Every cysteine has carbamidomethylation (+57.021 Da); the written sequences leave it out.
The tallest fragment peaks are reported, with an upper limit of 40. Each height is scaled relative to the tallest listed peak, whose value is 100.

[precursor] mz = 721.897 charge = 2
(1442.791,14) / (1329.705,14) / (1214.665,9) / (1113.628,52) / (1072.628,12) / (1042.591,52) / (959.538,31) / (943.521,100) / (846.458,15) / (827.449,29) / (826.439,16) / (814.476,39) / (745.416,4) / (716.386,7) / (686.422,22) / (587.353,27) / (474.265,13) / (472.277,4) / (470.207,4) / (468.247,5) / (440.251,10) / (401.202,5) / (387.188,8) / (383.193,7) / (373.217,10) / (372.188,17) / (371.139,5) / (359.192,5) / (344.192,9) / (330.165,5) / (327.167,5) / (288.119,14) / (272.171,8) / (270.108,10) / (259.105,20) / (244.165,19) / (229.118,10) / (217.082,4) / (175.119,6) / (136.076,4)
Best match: LN[+0.9840]TAVEQVLTTPR - near certain, 99%
Calculated monoisotopic mass: 1441.7777 Da | Share of listed intensity explained: 66% | Bonds covered: 12 of 12 | Stretches of unproven order: none
Annotation:
(1442.791,14) = precursor / (1329.705,14) = y12 / (1214.665,9) = y11 / (1113.628,52) = y10 / (1072.628,12) = none / (1042.591,52) = y9 / (959.538,31) = none / (943.521,100) = y8 / (846.458,15) = none / (827.449,29) = none / (826.439,16) = none / (814.476,39) = y7 / (745.416,4) = none / (716.386,7) = none / (686.422,22) = y6 / (587.353,27) = y5 / (474.265,13) = y4 / (472.277,4) = none / (470.207,4) = none / (468.247,5) = none / (440.251,10) = none / (401.202,5) = b4 / (387.188,8) = internal N[+0.9840]TAV / (383.193,7) = b4-18 / (373.217,10) = y3 / (372.188,17) = none / (371.139,5) = none / (359.192,5) = none / (344.192,9) = none / (330.165,5) = b3 / (327.167,5) = none / (288.119,14) = internal N[+0.9840]TA / (272.171,8) = y2 / (270.108,10) = internal N[+0.9840]TA-18 / (259.105,20) = none / (244.165,19) = none / (229.118,10) = b2 / (217.082,4) = internal N[+0.9840]T / (175.119,6) = y1 / (136.076,4) = none

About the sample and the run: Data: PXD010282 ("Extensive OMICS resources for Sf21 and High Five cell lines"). Organisms in this study: Spodoptera frugiperda and Trichoplusia ni. Recorded for this sample: strain: High Five; material: cells; extract: tryptic peptides, high pH reversed-phase prefractionated; method: MaxQuant Andromeda peak list, HCD FTMS. Digestion was done with trypsin. Note that fragments of known charge are reported as if singly charged.